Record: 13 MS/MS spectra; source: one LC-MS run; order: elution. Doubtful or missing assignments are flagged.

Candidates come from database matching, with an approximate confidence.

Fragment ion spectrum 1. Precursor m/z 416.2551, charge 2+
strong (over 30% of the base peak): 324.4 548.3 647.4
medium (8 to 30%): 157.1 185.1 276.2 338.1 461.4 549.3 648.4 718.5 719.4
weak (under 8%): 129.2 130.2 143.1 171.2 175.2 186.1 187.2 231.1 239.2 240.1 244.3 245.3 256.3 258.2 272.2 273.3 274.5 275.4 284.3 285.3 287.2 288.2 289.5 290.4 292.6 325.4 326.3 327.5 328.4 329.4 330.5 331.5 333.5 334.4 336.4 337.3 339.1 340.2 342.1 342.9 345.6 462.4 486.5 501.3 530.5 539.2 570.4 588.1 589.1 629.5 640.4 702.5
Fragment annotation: y1 +R (175.2); y2 +T (276.2); y3 +K[Carbamidomethyl] (461.4); y4 +S (548.3); y5 +V (647.4); y5^2 (324.4); y6 +A (718.5); b2 +IA (185.1); b3 +V (284.3); b6-NH3 (640.4); a3 (256.3); y1-H2O or a2 (157.1); y3 iso1 (462.4); y4 iso1 (549.3); y5 iso1 (648.4); y6 iso1 (719.4)
Best hit: IAVSK[Carbamidomethyl]TR
Chance of being right: 75%

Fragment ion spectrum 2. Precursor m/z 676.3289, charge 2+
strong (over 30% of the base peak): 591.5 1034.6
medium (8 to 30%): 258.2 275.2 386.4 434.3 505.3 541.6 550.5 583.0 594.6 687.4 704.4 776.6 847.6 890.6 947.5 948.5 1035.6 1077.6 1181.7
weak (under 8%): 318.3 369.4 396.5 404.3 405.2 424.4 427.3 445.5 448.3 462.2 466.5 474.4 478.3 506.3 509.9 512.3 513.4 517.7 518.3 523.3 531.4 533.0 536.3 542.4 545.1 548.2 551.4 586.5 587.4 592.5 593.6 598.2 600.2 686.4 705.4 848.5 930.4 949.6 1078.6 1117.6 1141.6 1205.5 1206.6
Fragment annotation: y2 +QK (275.2); y3 +E (404.3); y4 +T (505.3); y6 +QA (704.4); y7 +K[Carboxymethyl] (890.6); y8 +G (947.5); y8^2 (474.4); y9 +S (1034.6); y10 +M[Oxidation] (1181.7); y10^2 (591.5); b3 +GIM[Oxidation] (318.3); b4 +S (405.2); b5 +G (462.2); b8 +K[Carboxymethyl]QA (847.6); b10 +TE (1077.6); b11 +Q (1205.5); y2-NH3 (258.2); y6-H2O (686.4); y6-NH3 (687.4); a5 (434.3); y4 iso1 (506.3); y6 iso1 (705.4); b8 iso1 (848.5); y9 iso1 (1035.6); b10 iso1 (1078.6); b11 iso1 (1206.6)
Best hit: GIM[Oxidation]SGK[Carboxymethyl]QATEQK
Chance of being right: 75%

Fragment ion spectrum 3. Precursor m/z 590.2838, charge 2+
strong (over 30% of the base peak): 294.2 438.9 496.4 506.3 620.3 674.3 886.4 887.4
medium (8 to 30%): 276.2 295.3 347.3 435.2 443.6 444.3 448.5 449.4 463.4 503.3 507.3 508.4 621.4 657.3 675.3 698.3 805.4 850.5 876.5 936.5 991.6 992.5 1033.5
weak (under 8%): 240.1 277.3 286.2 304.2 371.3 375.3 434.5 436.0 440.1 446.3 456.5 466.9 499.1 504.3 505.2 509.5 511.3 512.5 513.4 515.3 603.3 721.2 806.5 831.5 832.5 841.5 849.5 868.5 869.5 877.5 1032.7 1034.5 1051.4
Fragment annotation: y2 +FK (294.2); y4 +PD (506.3); y5 +N (620.3); y6 +K[Carbamidomethyl] (805.4); y7 +A (876.5); y7^2 (438.9); y8 +D (991.6); y8^2 (496.4); b3 +STD (304.2); b4 +A (375.3); b6 +K[Carbamidomethyl]N (674.3); b8 +PD (886.4); b9 +F (1033.5); y5-NH3 (603.3); b3-H2O (286.2); b6-NH3 (657.3); b8-H2O (868.5); a4 (347.3); y2-H2O or a3 (276.2); y4 iso1 (507.3); y5 iso1 (621.4); b6 iso1 (675.3); y6 iso1 (806.5); y7 iso1 (877.5); b8 iso1 (887.4); y8 iso1 (992.5); b9 iso1 (1034.5)
Best hit: STDAK[Carbamidomethyl]NPDFK
Chance of being right: 75%

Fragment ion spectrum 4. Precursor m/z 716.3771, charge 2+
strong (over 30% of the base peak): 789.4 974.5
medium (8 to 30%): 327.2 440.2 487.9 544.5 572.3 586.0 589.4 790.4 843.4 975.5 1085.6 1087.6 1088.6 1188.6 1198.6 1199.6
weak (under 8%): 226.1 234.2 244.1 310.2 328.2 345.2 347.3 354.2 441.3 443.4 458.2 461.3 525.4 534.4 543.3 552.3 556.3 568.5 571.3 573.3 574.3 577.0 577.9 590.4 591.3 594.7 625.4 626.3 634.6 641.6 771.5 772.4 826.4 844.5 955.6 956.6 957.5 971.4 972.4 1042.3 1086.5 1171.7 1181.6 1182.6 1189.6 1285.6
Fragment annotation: y2 +SK (234.2); y3 +L (347.3); y4 +N (461.3); y5 +Q (589.4); y7 +AE (789.4); y8 +K[Carbamidomethyl] (974.5); y8^2 (487.9); y9 +L (1087.6); y9^2 (544.5); y10 +T (1188.6); b2 +NE (244.1); b3 +T (345.2); b4 +L (458.2); b7 +K[Carbamidomethyl]AE (843.4); b8 +Q (971.4); b9 +N (1085.6); b10 +L (1198.6); b11 +S (1285.6); y4-H2O (443.4); y5-H2O (571.3); y5-NH3 (572.3); y7-H2O (771.5); y7-NH3 (772.4); y8-NH3 (957.5); y10-NH3 (1171.7); y10-H2O^2 (586.0); b2-H2O (226.1); b3-H2O (327.2); b4-H2O (440.2); b5-H2O (625.4); b5-NH3 (626.3); b7-NH3 (826.4); b10-NH3 (1181.6); y5-NH3 iso1 (573.3); y5 iso1 (590.4); y7 iso1 (790.4); b7 iso1 (844.5); b8 iso1 (972.4); y8 iso1 (975.5); b9 iso1 (1086.5); y9 iso1 (1088.6); b10-NH3 iso1 (1182.6); y10 iso1 (1189.6); b10 iso1 (1199.6)
Best hit: NETLK[Carbamidomethyl]AEQNLSK
Chance of being right: 75%

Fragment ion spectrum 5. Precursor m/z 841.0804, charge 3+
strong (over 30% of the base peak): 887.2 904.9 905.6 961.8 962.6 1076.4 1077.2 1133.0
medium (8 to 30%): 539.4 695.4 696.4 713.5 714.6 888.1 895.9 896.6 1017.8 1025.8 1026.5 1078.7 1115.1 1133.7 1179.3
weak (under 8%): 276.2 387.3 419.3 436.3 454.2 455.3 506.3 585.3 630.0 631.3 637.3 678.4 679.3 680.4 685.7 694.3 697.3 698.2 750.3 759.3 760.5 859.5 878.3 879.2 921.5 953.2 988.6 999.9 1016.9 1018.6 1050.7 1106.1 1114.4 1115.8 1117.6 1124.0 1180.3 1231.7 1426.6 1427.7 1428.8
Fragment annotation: y2 +EK (276.2); y4 +TE (506.3); y7 +QPQ (859.5); y8 +Q[Deamidated] (988.6); y9 +E (1117.6); y10 +N (1231.7); y12 +PV (1427.7); y15^2 +PQR (904.9); y16^2 +N (961.8); y17^2 +Q (1025.8); y18^2 +T (1076.4); y19^2 +I (1133.0); b6 (713.5); y17-NH3^2 (1017.8); b4-NH3 (454.2); b6-H2O (695.4); b6-NH3 (696.4); b8-NH3 (921.5); b15-H2O^2 (887.2); b20-H2O^2 (1179.3); b15^2 or y15-H2O^2 (895.9); b6-NH3 iso1 (697.3); y12 iso1 (1428.8)
Best hit: QQITQNPQRPVNEQ[Deamidated]QPQTEEK
Chance of being right: 70%
Not ruled out: QQITQNPQRPVNEQQ[Deamidated]PQTEEK (confidence 10%); QQITQNPQRPVN[Deamidated]EQQPQTEEK (confidence 10%); QQITQNPQRPVNEQQPQ[Deamidated]TEEK (confidence 5%)
Localization is not certain.

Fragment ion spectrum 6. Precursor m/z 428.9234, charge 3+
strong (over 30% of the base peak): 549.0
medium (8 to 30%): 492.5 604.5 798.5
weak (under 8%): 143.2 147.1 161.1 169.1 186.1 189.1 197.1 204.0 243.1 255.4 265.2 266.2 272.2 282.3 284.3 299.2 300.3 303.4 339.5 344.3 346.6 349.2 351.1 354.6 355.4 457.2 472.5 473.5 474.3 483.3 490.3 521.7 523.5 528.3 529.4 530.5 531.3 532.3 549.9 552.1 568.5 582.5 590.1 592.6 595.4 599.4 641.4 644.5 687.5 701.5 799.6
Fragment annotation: y2 +GK (204.0); y3 +V (303.4); y5 +DL (531.3); y7^2 +GL (351.1); y8 +P (798.5); y9^2 +K[Carbamidomethyl] (492.5); y10^2 +L (549.0); y11^2 +T (599.4); b2 +ST (189.1); y2-H2O (186.1); y5 iso1 (532.3); y8 iso1 (799.6)
Best hit: STLK[Carbamidomethyl]PGLDLVGK
Chance of being right: 90%

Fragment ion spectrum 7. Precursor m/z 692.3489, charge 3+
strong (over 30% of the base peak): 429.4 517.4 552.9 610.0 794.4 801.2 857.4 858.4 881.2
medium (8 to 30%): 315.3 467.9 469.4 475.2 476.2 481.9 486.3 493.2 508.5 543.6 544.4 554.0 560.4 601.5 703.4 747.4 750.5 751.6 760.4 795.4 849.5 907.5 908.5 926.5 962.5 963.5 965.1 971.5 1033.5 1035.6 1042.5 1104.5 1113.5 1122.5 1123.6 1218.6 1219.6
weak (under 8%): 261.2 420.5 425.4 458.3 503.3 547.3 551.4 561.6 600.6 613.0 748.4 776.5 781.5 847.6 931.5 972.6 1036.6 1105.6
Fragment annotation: y3 +PAK (315.3); y4 +C[Carbamidomethyl] (475.2); y6 +EV (703.4); y7 +G (760.4); y8 +P (857.4); y8^2 (429.4); y9 +N (971.5); y9^2 (486.3); y10 +A (1042.5); y11 +A (1113.5); b7 (849.5); b7^2 (425.4); b8 +I (962.5); b8^2 (481.9); b9 +A (1033.5); b9^2 (517.4); b10 +A (1104.5); b10^2 (552.9); b11 +N (1218.6); b11^2 (610.0); b14^2 +PGE (751.6); b15^2 +V (801.2); b16^2 +C[Carbamidomethyl] (881.2); b18^2 +PA (965.1); y4-NH3 (458.3); y14-H2O^2 (750.5); y4 iso1 (476.2); y8 iso1 (858.4); b8 iso1 (963.5); y9 iso1 (972.6); b10 iso1 (1105.6); b11 iso1 (1219.6)
Best hit: K[Carboxymethyl]TQAAQYIAANPGEVC[Carbamidomethyl]PAK
Chance of being right: 70%

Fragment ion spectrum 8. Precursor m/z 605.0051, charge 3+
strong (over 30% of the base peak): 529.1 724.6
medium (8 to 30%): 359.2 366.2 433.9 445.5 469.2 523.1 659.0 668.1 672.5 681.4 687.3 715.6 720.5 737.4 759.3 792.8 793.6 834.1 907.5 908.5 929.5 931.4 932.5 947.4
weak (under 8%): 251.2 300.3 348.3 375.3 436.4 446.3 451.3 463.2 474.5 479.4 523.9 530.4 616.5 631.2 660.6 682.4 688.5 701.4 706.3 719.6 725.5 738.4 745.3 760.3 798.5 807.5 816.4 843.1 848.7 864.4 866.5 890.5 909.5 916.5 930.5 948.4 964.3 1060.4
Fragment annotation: y4 (469.2); y6 +VL (681.4); y7 +K[Carbamidomethyl] (866.5); y7^2 (433.9); y11^2 (668.1); y12^2 +L (724.6); y13^2 +H (792.8); y13^3 (529.1); b3 +DIH (366.2); b4 +L (479.4); b6 +EE (737.4); b8 +PI (947.4); b10^2 +K[Carbamidomethyl]V (616.5); b12^2 +LG (701.4); b14^2 +QH (834.1); y11-H2O^2 (659.0); y12-H2O^2 (715.6); b3-H2O (348.3); b8-H2O (929.5); y6 iso1 (682.4); b6 iso1 (738.4); b8-H2O iso1 (930.5); b8 iso1 (948.4)
Best hit: DIHLEEPIK[Carbamidomethyl]VLGQHK
Chance of being right: 75%

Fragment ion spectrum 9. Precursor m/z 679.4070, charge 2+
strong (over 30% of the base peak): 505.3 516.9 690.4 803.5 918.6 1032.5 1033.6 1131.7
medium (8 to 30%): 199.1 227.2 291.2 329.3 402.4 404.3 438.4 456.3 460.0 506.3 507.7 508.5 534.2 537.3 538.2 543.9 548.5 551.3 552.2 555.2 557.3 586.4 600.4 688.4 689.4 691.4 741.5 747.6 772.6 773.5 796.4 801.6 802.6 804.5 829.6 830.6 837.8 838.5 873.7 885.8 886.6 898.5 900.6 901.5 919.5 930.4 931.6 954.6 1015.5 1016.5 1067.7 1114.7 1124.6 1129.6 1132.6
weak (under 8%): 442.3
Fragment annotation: y3 +GSK (291.2); y4 +L (404.3); y5 +T (505.3); y6 +K[Carbamidomethyl] (690.4); y7 +L (803.5); y7^2 (402.4); y8 +D (918.6); y8^2 (460.0); y9 +N (1032.5); y9^2 (516.9); y10 +V (1131.7); b2 +LL (227.2); b5 +VND (555.2); b8 +LK[Carbamidomethyl]T (954.6); b9 +L (1067.7); b10 +G (1124.6); y8-NH3 (901.5); y9-NH3 (1015.5); y10-NH3 (1114.7); b5-H2O (537.3); b5-NH3 (538.2); a2 (199.1); y5 iso1 (506.3); y6 iso1 (691.4); y7 iso1 (804.5); y8 iso1 (919.5); y9-NH3 iso1 (1016.5); y9 iso1 (1033.6); y10 iso1 (1132.6)
Best hit: LLVNDLK[Carbamidomethyl]TLGSK
Chance of being right: 75%

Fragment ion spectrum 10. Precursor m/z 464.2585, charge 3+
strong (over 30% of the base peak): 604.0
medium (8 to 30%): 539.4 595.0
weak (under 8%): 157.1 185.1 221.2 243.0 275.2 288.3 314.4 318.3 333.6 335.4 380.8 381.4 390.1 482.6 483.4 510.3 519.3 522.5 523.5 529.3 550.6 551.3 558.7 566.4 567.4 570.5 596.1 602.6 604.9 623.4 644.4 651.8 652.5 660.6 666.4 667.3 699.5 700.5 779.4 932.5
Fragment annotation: y4 (519.3); y5 +F (666.4); y7^2 +K[Carbamidomethyl]L (482.6); y8^2 +L (539.4); y9^2 +E (604.0); y10^2 +I (660.6); b2 +AI (185.1); y9-H2O^2 (595.0); a2 (157.1)
Best hit: AIELK[Carbamidomethyl]LFEDQK
Chance of being right: 90%

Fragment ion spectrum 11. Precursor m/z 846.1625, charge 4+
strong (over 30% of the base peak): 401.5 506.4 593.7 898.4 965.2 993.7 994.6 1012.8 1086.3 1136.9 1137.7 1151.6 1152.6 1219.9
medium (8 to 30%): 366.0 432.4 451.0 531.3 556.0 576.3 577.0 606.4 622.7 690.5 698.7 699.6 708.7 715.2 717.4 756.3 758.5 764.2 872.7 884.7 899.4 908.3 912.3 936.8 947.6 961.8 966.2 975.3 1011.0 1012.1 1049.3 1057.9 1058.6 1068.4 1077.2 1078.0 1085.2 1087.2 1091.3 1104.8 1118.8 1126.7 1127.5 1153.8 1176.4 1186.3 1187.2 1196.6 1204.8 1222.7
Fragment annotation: y10 (1151.6); y11 +A (1222.7); y16^2 (872.7); y17^2 +A (908.3); y19^2 +GG (965.2); y20^2 +G (993.7); y22^2 +GQ (1086.3); y23^2 +T (1136.9); y24^2 +V (1186.3); y27^3 +LHA (898.4); b9^2 (506.4); b10^2 +V (556.0); b11^2 +T (606.4); b18^2 (884.7); b20-H2O^2 (947.6); y18^2 or y28^3 (936.8); y21^2 or y31^3 (1057.9); y10 iso1 (1152.6)
Best hit: LPHNIDLHAVTGQGGGAEGSFTAPGH[Carbamidomethyl]SSTFSFK
Chance of being right: 25%
Not ruled out: LPHNIDLHAVTGQGGGAEGSFTAPGHSSTFSFK[Carbamidomethyl] (confidence 5%)
Localization is not certain.

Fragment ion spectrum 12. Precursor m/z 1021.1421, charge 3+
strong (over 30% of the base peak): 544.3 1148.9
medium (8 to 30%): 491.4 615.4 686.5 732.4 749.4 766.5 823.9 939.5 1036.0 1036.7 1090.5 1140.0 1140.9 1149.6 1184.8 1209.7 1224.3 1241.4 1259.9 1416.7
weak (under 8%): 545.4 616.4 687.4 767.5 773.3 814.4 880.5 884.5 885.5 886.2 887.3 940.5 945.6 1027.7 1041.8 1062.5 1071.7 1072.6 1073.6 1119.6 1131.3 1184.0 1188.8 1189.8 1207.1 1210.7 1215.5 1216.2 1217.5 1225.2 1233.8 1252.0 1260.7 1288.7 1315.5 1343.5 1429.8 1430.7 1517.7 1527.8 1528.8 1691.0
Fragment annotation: y5 (544.3); y6 +A (615.4); y7 +A (686.5); y9 +PT (884.5); y10^2 +P (491.4); y15^2 (773.3); y16^2 +T (823.9); y21^2 (1036.0); y24^2 +PGA (1148.9); y25^2 +A (1184.0); y26^2 +N (1241.4); b7 (766.5); b12 (1217.5); b13 +A (1288.7); b15 +GA (1416.7); b16 +T (1517.7); b24^2 (1188.8); b25^2 +A (1224.3); b26^2 +A (1259.9); b7-NH3 (749.4); y24-H2O^2 or y24-NH3^2 (1140.0); y5 iso1 (545.4); y6 iso1 (616.4); b7 iso1 (767.5); y9 iso1 (885.5)
Best hit: YNVGFNAPGAPEAGATNGYNN[Deamidated]PPTAAPGNTR
Chance of being right: 40%
Not ruled out: YNVGFNAPGAPEAGATNGYN[Deamidated]NPPTAAPGNTR (confidence 40%); YNVGFNAPGAPEAGATN[Deamidated]GYNNPPTAAPGNTR (confidence 15%)
Localization is not certain.

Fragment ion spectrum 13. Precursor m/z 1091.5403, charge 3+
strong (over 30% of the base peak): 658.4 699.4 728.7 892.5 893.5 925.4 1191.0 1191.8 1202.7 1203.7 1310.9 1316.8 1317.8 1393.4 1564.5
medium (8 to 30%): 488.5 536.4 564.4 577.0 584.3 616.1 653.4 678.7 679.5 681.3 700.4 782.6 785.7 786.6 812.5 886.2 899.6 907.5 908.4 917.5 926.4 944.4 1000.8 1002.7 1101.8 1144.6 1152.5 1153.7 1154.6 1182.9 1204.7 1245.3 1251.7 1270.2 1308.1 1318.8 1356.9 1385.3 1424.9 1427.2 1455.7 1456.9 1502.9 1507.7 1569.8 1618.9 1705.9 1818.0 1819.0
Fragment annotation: y4 (488.5); y6 +GI (658.4); y8 +MQ (917.5); y10^2 +PG (536.4); y11 +M (1202.7); y12 +N (1316.8); y13 +W (1502.9); y16 +ISD (1818.0); y21^2 (1191.0); b9 (892.5); b11 +PY (1152.5); b11^2 (577.0); b13 +GF (1356.9); b14 +V (1455.7); b14^2 (728.7); b17^2 +ISD (886.2); b20^2 +WNM (1101.8); b24^2 (1308.1); b26^2 +GI (1393.4); y5-NH3 (584.3); y8-H2O (899.6); b9 iso1 (893.5); b11 iso1 (1153.7); y11 iso1 (1203.7); y12 iso1 (1317.8); b14 iso1 (1456.9); y16 iso1 (1819.0)
Best hit: IQAAHDAGQPYGFVISDWNMPGMQGIDLLK
Chance of being right: 90%

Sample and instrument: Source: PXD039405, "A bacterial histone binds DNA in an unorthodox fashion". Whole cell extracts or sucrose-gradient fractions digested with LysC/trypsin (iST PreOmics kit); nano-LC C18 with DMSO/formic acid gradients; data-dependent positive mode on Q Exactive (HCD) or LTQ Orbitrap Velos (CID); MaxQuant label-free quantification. Sample details: organism: Bdellovibrio bacteriovorus; material: cells; extract: sucrose gradient top fraction (soluble cytosolic proteins); method: LTQ Orbitrap Velos, CID, 120 min stepped gradient. Digestion: trypsin. The experiment used CID for fragmentation. Expect fragment mass errors of up to 0.5 m/z.